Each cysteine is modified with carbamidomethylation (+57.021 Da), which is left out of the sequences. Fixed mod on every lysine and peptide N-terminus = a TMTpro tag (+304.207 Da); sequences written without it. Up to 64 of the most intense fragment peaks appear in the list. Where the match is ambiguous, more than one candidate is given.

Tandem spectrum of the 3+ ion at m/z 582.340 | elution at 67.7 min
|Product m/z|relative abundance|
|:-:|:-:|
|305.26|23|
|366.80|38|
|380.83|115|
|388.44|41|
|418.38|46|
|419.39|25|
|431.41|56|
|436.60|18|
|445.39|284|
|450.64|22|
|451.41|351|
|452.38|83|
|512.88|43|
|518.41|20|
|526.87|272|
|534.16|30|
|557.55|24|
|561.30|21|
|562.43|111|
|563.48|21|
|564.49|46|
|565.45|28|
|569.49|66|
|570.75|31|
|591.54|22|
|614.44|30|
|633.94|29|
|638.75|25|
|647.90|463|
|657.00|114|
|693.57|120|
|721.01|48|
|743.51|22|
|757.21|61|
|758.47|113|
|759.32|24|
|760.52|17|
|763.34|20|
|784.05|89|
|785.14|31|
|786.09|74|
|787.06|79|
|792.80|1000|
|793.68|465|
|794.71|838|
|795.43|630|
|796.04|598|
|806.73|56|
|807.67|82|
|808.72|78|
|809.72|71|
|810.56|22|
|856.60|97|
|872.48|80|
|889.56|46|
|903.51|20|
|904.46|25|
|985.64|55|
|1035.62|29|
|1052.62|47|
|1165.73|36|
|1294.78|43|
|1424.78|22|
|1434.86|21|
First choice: RGLEEYLEK, near certain, 99%
Mods: only the fixed ones
Molecular formula: C66[13C]14H131N15[15N]4O23
Share of listed intensity explained: 29%
Bond coverage: 6 of 8
Neutral mass: 1743.998 Da
Order not shown by the fragments: R1-G2, L3-E4
Peak identities: 647.90 b8²⁺, 451.41 y1, 445.39 b5²⁺, 526.87 b6²⁺, 693.57 y3, 380.83 b4²⁺, 562.43 y2-H2O, 856.60 y4, 452.38 y1 iso1, 985.64 y5, 1052.62 b6, 889.56 b5, 1294.78 b8, 1165.73 b7, 1035.62 b6-NH3, 743.51 b4-NH3, 518.41 b2, 760.52 b4

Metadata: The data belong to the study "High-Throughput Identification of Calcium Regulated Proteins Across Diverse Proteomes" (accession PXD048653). Taxon: Homo sapiens. enzyme=trypsin. Tandem mass spectra were obtained on Orbitrap Eclipse by means of CID fragmentation. Fragment m/z values are accurate only to about 0.5.